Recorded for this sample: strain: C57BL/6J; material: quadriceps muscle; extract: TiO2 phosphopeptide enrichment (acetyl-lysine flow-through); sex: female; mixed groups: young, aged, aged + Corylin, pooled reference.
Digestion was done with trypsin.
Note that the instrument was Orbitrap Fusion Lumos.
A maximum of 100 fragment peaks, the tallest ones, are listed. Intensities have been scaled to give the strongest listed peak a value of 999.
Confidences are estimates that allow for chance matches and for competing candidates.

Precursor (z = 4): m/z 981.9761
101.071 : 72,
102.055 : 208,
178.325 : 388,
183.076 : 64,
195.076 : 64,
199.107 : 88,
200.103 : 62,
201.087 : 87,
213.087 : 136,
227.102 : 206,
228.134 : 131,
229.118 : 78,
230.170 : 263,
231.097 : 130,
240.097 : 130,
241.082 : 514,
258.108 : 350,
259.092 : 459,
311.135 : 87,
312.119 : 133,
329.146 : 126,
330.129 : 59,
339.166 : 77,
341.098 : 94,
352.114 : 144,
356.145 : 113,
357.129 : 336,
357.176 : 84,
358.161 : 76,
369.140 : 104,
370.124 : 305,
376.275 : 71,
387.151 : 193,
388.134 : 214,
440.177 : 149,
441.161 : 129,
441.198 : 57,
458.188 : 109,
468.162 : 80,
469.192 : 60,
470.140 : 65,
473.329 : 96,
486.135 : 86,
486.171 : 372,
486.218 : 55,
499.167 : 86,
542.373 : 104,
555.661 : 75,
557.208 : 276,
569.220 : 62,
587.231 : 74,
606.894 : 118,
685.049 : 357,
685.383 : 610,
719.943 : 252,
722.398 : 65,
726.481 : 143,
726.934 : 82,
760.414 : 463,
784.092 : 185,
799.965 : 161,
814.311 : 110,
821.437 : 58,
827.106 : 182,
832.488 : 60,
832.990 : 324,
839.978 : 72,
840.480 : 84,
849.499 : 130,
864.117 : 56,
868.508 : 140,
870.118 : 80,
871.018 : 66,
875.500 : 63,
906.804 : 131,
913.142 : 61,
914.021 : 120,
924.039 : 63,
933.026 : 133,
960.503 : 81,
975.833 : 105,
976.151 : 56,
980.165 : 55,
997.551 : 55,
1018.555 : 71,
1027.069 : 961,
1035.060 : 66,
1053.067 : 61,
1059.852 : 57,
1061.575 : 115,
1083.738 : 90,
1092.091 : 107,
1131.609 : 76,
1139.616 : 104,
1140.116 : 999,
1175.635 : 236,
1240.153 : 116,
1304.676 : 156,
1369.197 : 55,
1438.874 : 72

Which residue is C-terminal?
Residue: lysine (K).

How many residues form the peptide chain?
26 residues long.

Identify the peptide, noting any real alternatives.
(+229.16)-Y(+79.97)EEEEEAQEEEVQEEAPEPEEK(+229.16)PRPK(+229.16) (0.95)

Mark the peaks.
- imm Q, 101.071
- imm E, 102.055
- intact tag, 230.170
- y1+, 376.275
- y2+, 473.329
- y5++, 542.373
- y10+++, 555.661
- y6++, 606.894
- y8++, 719.943
- y4+, 726.481
- y16+++, 784.092
- y17+++, 827.106
- y10++, 832.990
- y11++, 868.508
- y18+++, 870.118
- y12++, 933.026
- y13++, 997.551
- y14-NH3++, 1053.067
- y14++, 1061.575
- y5+, 1083.738
- y16++, 1175.635
- y17++, 1240.153
- y18++, 1304.676
- y8+, 1438.874

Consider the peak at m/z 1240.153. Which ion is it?
Assignment for m/z 1240.153: y17++, i.e. the last 17 residues (EEVQEEAPEPEEKPRPK), charge 2+.

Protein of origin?
Isoform B1e16 of Troponin T, fast skeletal muscle (Tnnt3, Q9QZ47-7), residues 13 to 38.